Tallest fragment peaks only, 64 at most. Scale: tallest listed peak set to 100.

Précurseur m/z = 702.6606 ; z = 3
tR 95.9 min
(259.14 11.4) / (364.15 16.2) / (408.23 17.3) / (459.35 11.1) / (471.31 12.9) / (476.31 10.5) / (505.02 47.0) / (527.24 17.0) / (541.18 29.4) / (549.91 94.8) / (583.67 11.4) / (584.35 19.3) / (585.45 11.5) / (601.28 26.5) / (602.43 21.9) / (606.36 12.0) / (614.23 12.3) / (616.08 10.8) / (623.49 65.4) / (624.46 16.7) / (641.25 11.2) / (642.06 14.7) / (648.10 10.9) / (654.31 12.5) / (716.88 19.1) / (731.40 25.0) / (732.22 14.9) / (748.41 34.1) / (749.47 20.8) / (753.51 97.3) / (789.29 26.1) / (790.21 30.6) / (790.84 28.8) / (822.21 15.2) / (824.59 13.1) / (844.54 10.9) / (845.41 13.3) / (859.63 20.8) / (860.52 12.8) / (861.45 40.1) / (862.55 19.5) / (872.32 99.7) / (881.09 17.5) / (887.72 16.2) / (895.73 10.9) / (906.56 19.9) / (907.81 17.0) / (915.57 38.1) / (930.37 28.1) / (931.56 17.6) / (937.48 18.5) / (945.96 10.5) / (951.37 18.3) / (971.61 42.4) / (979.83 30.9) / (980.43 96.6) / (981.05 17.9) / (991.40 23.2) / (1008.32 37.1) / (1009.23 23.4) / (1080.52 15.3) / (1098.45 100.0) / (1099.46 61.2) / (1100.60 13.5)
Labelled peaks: {"y10": 1098.45, "b16++": 872.32, "y13++": 753.51, "b18++": 980.43, "y10++": 549.91, "y11++": 623.49, "y10 13C": 1099.46, "b9++": 505.02, "b8": 861.45, "b17++": 915.57, "b9": 1008.32, "b7": 748.41, "b15++": 790.21, "y8": 930.37, "b6": 601.28, "y14++": 789.29, "y6": 731.40, "b9 13C": 1009.23, "b7 13C": 749.47, "b17-H2O++": 906.56, "b8 13C": 862.55, "b6-NH3": 584.35, "b14++": 716.88, "y8 13C": 931.56, "y4": 527.24, "y3": 364.15, "y6 13C": 732.22, "y15++": 824.59, "y2-H2O": 259.14, "b4": 459.35}
Candidate: ALNC[+57.0215]AAFIM[+15.9949]PAAKGFYSEE
Match probability: 99%
PTMs: carbamidomethylation on C4 and oxidation on M9
Elemental formula: C94H140N22O29S2
Precursor mass error: +0.1 ppm
Matched intensity: 67%
Backbone bonds with an ion: 13 of 18
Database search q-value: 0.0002
Precursor neutral mass: 2104.960 Da
Order taken from the database: A1-C4, P10-A11, A12-K13

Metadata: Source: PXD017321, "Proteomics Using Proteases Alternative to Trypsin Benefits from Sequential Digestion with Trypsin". Derived from Schizosaccharomyces pombe OY26. Experimental condition: strain: oy26; material: whole cell lysate; extract: in-gel digest with GluC. Cleaved with Glu-C. Fragmentation: CID; instrument: LTQ Orbitrap Elite. Expect fragment mass errors of up to 0.5 m/z.